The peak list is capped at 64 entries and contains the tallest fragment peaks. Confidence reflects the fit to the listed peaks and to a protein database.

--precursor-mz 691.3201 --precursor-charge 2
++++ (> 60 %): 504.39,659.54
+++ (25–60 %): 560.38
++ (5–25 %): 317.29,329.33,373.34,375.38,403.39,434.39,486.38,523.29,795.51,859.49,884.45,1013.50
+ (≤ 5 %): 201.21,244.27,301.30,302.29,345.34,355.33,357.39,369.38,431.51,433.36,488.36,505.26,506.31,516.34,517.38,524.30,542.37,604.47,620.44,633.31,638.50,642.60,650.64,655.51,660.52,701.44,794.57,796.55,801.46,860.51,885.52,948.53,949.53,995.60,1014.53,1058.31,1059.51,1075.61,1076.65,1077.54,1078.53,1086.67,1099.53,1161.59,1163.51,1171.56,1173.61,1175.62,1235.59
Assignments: [(523.29, "y4"), (638.50, "y5 +D"), (801.46, "y6 +Y"), (948.53, "y7 +M[+15.9949]"), (434.39, "b1 +[+304.2054]-E"), (859.49, "b4 +M[+15.9949]YD"), (524.30, "y4 isotope"), (860.51, "b4 isotope"), (949.53, "y7 isotope")]
Candidate peptides:
- [+304.2054]-EM[+15.9949]YDYQGR: 0.90
Mods: an iTRAQ 8-plex tag on the N-terminus and oxidation on M2; Formula: C52[13C]7H88N15[15N]O20S; Precursor error: -2.2 ppm; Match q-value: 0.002; Residues whose order the peaks leave open: Y5-R8

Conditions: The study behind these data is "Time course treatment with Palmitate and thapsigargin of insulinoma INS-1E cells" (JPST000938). The biological material was derived from Rattus rattus. Experimental condition: material: INS-1E insulinoma cells; strain: INS-1E. The enzyme used for digestion was trypsin. Run on LTQ Orbitrap Velos, fragmented with CID. Fragments were measured at unit resolution, so match them within 0.5 m/z.